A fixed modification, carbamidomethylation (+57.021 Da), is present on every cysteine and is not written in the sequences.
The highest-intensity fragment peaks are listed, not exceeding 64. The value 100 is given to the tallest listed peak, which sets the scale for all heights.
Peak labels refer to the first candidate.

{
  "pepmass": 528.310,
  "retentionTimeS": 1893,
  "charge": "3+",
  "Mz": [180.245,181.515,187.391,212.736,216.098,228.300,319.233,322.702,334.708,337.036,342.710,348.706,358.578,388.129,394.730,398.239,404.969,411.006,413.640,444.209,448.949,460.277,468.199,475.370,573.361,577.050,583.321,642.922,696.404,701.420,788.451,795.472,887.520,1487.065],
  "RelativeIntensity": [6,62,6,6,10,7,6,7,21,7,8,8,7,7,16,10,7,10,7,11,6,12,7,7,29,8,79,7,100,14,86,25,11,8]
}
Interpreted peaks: [(696.404, "b6"), (788.451, "y7"), (583.321, "b5"), (573.361, "y5"), (795.472, "b7"), (394.730, "y7++"), (701.420, "y6"), (460.277, "y4"), (444.209, "int. SQLD"), (887.520, "y8"), (216.098, "int. SQ"), (398.239, "b7++"), (348.706, "b6++")]
Putative peptide: LRPTDIVSQLDVVK
Assignment confidence: 90%
Modified residues: none
Formula: C70H123N19O22
Calculated mass: 1581.9090 Da
Backbone bonds with an ion: 6 of 13
Neutral mass: 1581.908 Da

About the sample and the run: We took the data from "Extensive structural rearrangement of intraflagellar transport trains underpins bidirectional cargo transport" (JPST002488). Sample origin: Chlamydomonas reinhardtii. Conditions of this sample: strain: CC-4422 (dhc1b-3, mt+); genotype: dhc1b-3 temperature-sensitive dynein-2 heavy chain mutant; material: cilia; treatment: 34 °C for 10 hours, in situ DSSO cross-linking; medium: Tris-acetate-phosphate (TAP); extract: DSSO cross-linked peptides, size exclusion chromatography fraction; fraction: SEC B2. Digest: trypsin. Instrument = Orbitrap Eclipse.